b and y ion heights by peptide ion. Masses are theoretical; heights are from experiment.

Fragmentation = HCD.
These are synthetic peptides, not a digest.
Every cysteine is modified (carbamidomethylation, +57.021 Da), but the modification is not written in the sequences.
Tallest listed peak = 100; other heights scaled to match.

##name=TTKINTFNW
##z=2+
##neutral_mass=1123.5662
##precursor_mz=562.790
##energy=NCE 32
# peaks
[203.103:21] [b2]
[205.097:100] [y1]
[319.140:51] [y2]
[330.190:2] [b6(2+)]
[331.198:10] [b3]
[403.724:2] [b7(2+)]
[444.282:28] [b4]
[466.208:2] [y3]
[558.325:20] [b5]
[659.372:29] [b6]
[806.441:21] [b7]
[920.484:26] [b8]
[922.478:28] [y7]
[1023.526:2] [y8]
//

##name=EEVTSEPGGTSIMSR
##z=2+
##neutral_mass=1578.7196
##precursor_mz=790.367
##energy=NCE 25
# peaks
[259.092:11] [b2]
[358.161:6] [b3]
[453.229:6] [y9(2+)]
[459.209:6] [b4]
[661.324:3] [y13(2+)]
[675.283:11] [b6]
[905.451:100] [y9]
[1034.494:11] [y10]
[1121.526:14] [y11]
[1222.573:14] [y12]
//

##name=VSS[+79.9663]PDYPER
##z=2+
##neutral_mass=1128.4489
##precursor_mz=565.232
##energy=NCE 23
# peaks
[175.119:8] [y1]
[187.108:28] [b2]
[304.162:3] [y2]
[354.106:43] [b3]
[388.682:33] [y6(2+)]
[401.214:78] [y3]
[472.181:23] [y7(2+)]
[515.698:43] [y8(2+)]
[564.278:56] [y4]
[566.186:15] [b5]
[679.305:12] [y5]
[729.249:10] [b6]
[776.357:100] [y6]
[943.356:33] [y7]
[1030.388:32] [y8]
//

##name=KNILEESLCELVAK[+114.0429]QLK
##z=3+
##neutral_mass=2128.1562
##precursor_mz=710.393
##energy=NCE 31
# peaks
[147.113:22] [y1]
[260.197:10] [y2]
[356.229:8] [b3]
[388.255:10] [y3]
[400.753:10] [y6(2+)]
[469.313:11] [b4]
[544.276:7] [b9(2+)]
[598.356:10] [b5]
[608.798:19] [b10(2+)]
[630.393:33] [y4]
[665.340:13] [b11(2+)]
[701.430:100] [y5]
[727.398:13] [b6]
[800.499:78] [y6]
[814.430:24] [b7]
[871.461:9] [b14(2+)]
[887.474:7] [y14(2+)]
[913.583:31] [y7]
[927.515:36] [b8]
[944.016:9] [y15(2+)]
[1042.625:24] [y8]
[1087.545:17] [b9]
[1202.656:16] [y9]
[1216.588:35] [b10]
//

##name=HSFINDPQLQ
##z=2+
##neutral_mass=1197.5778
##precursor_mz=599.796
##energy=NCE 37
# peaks
[147.076:35] [y1]
[225.098:20] [b2]
[260.160:14] [y2]
[300.150:2] [b5(2+)]
[357.664:3] [b6(2+)]
[372.167:18] [b3]
[406.190:3] [b7(2+)]
[485.251:19] [b4]
[599.294:16] [b5]
[714.321:100] [b6]
[811.373:6] [b7]
[939.432:36] [b8]
[1052.516:2] [b9]
//

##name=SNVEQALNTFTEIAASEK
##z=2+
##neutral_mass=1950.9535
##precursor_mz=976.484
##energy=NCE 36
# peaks
[147.113:8] [y1]
[202.082:100] [b2]
[276.155:6] [y2]
[301.151:26] [b3]
[363.187:21] [y3]
[430.193:8] [b4]
[434.225:18] [y4]
[505.262:30] [y5]
[558.252:5] [b5]
[618.346:17] [y6]
[629.289:5] [b6]
[747.388:6] [y7]
[848.436:13] [y8]
[995.504:6] [y9]
[1096.552:5] [y10]
[1210.595:8] [y11]
[1323.679:5] [y12]
[1394.716:4] [y13]
//